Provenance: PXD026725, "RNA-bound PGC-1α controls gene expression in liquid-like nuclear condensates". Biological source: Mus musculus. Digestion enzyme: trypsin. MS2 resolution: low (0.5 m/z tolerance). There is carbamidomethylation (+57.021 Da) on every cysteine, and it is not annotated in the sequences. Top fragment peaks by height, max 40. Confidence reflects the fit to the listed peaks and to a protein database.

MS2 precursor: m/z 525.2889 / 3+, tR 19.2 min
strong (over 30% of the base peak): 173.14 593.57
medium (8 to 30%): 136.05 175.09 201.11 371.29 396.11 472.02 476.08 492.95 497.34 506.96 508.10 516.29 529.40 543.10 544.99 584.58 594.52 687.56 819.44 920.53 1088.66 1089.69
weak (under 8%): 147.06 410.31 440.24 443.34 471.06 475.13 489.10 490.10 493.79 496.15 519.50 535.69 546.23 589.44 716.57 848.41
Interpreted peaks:
y1: 147.06
a2: 173.14
b2: 201.11
b4-H2O: 371.29
y11+++: 396.11
parent-H2O+++: 519.50
y10++: 544.99
y11-H2O++: 584.58
y11++: 593.57
y13++: 687.56
y6: 716.57
y10: 1088.66
y10 iso1: 1089.69
Suggested sequence: SITSPPSTSSTKRPK (0.90)
Modifications: none
Theoretical neutral mass: 1572.8471 Da
Precursor mass error: -1.4 ppm
Matched intensity: 54%
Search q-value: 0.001
From protein: Nuclear factor 1 X-type (Nfix, P70257)
Protein positions: 265-279
Order not shown by the fragments: S1-I2, T3-S4, P6-S9, S10-P14